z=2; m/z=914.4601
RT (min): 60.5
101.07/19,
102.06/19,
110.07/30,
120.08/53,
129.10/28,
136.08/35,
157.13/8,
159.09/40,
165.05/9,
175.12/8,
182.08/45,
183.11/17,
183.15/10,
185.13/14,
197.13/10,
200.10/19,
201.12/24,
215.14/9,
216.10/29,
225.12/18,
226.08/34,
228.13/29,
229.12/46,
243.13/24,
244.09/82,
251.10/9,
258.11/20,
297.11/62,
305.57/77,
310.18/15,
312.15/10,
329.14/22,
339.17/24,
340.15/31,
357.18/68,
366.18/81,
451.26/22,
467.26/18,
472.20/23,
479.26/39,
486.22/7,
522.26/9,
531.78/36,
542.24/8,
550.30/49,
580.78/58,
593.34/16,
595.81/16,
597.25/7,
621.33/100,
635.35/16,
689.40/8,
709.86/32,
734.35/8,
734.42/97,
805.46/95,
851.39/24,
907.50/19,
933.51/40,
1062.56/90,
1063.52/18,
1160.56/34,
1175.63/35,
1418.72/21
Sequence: VEHIAALAQELNELDY - 0.99
PTMs: none; Formula: C81H126N20O28; Bond coverage: 13 of 15; Source protein: Alpha-actinin-3 (Actn3, O88990); Cleavage: one end was not made by the enzyme; Residues whose order the peaks leave open: V1-E2, N12-E13
Peak identities: y1 at 182.08, y2 at 297.11, b2 at 229.12, b3 at 366.18, b4 at 479.26, b5 at 550.30, b6 at 621.33, b7 at 734.42, b8 at 805.46, b9 at 933.51, b9^2+ at 467.26, b10 at 1062.56, b10^2+ at 531.78, b11 at 1175.63, b13 at 1418.72, b13^2+ at 709.86, a2 at 201.12, a4 at 451.26, a6 at 593.34, IA-CO internal at 157.13, IA internal at 185.13, AQ internal at 200.10, EL-CO internal at 215.14, NE-CO internal at 216.10, EL-H2O internal at 225.12, NE-H2O internal at 226.08, LN internal at 228.13, EL internal at 243.13, NE internal at 244.09, QE internal at 258.11, AQE internal at 329.14, ELN-H2O internal at 339.17, ELN internal at 357.18, NELD internal at 472.20, ELNE internal at 486.22, Imm-Q at 101.07, Imm-E at 102.06, Imm-H at 110.07, Imm-Y at 136.08

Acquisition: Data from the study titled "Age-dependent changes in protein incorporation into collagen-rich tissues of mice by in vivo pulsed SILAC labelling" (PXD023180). The sample was sourced from Mus musculus. Experimental condition: treatment: pulsed SILAC heavy lysine diet. The enzyme used for digestion was trypsin. Fragmentation by HCD.